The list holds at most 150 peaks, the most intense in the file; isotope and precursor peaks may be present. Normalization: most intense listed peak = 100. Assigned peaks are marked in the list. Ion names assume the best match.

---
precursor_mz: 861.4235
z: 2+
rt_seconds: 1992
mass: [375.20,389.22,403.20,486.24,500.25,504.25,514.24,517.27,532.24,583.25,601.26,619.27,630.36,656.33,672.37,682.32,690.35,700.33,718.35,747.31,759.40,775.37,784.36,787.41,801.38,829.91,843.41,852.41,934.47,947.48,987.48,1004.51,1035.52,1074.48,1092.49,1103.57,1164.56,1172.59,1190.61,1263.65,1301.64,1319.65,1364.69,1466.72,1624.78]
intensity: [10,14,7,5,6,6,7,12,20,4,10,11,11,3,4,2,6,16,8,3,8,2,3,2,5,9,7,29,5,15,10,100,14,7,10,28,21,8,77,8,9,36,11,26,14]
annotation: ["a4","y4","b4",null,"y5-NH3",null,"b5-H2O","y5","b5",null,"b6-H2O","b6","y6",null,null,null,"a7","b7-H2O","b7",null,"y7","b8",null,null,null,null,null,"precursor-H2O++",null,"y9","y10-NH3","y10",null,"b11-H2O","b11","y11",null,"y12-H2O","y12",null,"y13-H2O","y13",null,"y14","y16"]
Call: PGTFESVGSTELQNAGK [99%]
Modified residues: none | Elemental formula: C73H116N20O28 | Precursor error: +3.3 ppm | Share of listed intensity explained: 83% | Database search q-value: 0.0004 | Protein match: Rhodanese-like domain-containing protein 9, chloroplastic (STR9, O48529) | Protein positions: 178-194

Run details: Species: Arabidopsis thaliana. Cleaved with trypsin. Instrument: Q Exactive.